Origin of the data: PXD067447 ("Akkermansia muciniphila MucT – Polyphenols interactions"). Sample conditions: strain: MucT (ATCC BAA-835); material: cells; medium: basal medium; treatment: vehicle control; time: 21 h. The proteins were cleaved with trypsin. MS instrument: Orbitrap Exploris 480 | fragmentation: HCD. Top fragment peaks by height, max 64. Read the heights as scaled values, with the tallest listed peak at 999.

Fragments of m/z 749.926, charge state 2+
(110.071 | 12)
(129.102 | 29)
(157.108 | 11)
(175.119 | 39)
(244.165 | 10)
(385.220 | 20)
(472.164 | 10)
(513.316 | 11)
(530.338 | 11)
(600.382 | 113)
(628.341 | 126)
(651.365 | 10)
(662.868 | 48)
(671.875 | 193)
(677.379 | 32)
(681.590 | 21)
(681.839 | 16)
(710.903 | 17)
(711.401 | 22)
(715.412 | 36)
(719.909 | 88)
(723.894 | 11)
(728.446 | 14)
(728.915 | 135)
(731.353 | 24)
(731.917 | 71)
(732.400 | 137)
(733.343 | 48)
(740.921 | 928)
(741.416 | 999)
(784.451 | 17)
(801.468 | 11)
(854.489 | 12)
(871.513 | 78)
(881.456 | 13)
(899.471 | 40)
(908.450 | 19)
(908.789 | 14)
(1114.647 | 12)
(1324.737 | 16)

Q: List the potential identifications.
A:
1. RVEKDRDLQIAR (0.99)

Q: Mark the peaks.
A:
precursor-NH3^2+ 741.416
precursor-H2O^2+ 740.921
y11^2+ 671.875
b5 628.341
y5 600.382
y7 871.513
b11^2+ 662.868
b7 899.471
y1 175.119
y6 715.412
b3 385.220
b6 784.451
b11 1324.737
b7-H2O 881.456
y7-NH3 854.489
y1-H2O 157.108
b4 513.316

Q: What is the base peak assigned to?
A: You are looking at precursor-NH3^2+ at m/z 741.416, which corresponds to the whole peptide after loss of ammonia.

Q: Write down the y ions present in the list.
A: y1, y5, y6, y7 and y11.